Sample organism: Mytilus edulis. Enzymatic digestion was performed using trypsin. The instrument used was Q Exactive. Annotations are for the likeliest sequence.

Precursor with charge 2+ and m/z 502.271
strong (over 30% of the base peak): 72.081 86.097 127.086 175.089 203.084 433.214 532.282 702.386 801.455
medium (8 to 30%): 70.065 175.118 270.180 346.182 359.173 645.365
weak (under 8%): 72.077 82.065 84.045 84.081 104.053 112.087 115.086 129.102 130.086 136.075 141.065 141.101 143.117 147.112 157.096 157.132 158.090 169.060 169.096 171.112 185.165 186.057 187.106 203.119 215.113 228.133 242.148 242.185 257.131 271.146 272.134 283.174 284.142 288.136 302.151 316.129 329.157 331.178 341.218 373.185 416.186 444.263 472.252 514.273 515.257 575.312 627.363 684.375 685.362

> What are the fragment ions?
175.118,y1
346.182,y4
433.214,y5
532.282,y6
645.365,y7
702.386,y8
801.455,y9
203.084,b2
302.151,b3
359.173,b4
472.252,b5
158.090,y1-NH3
215.113,y2-NH3
272.134,y3-NH3
329.157,y4-NH3
416.186,y5-NH3
514.273,y6-H2O
515.257,y6-NH3
684.375,y8-H2O
685.362,y8-NH3
284.142,b3-H2O
175.089,a2
331.178,a4
444.263,a5
129.102,int. VG-CO
143.117,int. GI-CO
157.096,int. VG
169.096,int. VS-H2O
171.112,int. GI
187.106,int. VS
270.180,int. VGI
288.136,int. MVG
72.081,Imm-V
86.097,Imm-L/I
104.053,Imm-M
112.087,Imm-R-NH3

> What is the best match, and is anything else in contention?
AMVGIVSGGGR
Match probability: 99%

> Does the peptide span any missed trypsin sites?
No missed sites.

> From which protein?
Large ribosomal subunit protein uL2 (MEDL_49467, A0A8S3TTY1), residues 189 to 199.

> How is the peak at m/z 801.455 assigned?
The ion y9 gives the peak at m/z 801.455; it corresponds to the last 9 residues (VGIVSGGGR), charge 1+.